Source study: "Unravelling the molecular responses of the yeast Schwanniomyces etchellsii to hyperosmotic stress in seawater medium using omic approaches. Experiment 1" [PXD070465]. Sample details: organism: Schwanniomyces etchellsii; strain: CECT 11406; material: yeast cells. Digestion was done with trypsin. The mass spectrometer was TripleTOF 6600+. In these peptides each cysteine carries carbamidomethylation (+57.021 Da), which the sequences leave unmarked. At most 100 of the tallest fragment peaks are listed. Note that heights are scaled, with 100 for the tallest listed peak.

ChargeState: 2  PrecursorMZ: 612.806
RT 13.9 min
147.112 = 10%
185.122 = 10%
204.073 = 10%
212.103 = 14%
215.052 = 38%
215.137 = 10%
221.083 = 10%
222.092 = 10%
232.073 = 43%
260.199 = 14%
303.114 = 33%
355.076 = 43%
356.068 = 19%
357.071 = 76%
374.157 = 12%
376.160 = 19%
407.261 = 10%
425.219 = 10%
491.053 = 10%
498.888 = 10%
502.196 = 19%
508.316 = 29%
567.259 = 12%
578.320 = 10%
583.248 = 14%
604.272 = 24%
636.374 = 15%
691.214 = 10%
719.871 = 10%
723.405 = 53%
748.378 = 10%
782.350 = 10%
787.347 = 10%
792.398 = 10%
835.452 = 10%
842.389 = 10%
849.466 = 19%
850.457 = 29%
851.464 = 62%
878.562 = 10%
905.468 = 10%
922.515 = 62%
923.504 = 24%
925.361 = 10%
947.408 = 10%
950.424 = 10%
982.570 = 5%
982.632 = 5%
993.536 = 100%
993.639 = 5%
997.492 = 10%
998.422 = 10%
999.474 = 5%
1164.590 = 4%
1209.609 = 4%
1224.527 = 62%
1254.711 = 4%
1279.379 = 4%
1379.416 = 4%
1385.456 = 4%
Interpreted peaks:
* 147.112 = y1
* 260.199 = y2
* 407.261 = y3
* 508.316 = y4
* 636.374 = y6
* 723.405 = y7
* 851.464 = y8
* 922.515 = y9
* 993.536 = y10
* 232.073 = b2
* 303.114 = b3
* 905.468 = y9-NH3
* 947.408 = b10-H2O
Assignment: ACAAQSGATFLK
Probability correct: 99%
Modified residues: only the fixed ones
Formula: C52H85N15O17S
Calculated mass: 1223.5969 Da
Explained intensity: 40%